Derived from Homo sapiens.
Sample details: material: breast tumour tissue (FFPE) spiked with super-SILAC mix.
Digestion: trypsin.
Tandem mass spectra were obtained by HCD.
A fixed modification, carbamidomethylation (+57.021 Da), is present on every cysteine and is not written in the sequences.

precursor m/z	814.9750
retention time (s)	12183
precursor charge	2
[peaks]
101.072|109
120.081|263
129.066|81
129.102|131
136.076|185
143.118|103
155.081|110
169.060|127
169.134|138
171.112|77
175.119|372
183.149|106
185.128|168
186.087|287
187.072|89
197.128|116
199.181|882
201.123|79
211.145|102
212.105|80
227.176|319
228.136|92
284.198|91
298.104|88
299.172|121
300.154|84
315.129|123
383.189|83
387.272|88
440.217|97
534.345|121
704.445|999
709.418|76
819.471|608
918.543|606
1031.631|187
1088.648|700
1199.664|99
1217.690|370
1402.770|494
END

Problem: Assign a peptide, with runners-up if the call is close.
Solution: LIGQQ[+0.9840]GLVDGLFLVR, probability 0.98

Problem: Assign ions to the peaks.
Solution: 175.119 y1, 387.272 y3, 534.345 y4, 704.445 y6, 819.471 y7, 918.543 y8, 1031.631 y9, 1088.648 y10, 1217.690 y11, 1402.770 y13, 227.176 b2, 284.198 b3, 199.181 a2, 143.118 int(IG-CO), 171.112 int(IG), 186.087 int(GQ), 187.072 int(Q[+0.9840]G), 299.172 int(IGQ), 300.154 int(Q[+0.9840]GL), 315.129 int(GQQ[+0.9840]), 101.072 imm. Q, 120.081 imm. F

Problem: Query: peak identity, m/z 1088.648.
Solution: m/z 1088.648 is due to y10, that is, the last 10 residues (GLVDGLFLVR), charge 1+.

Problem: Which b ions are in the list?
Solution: b2 and b3.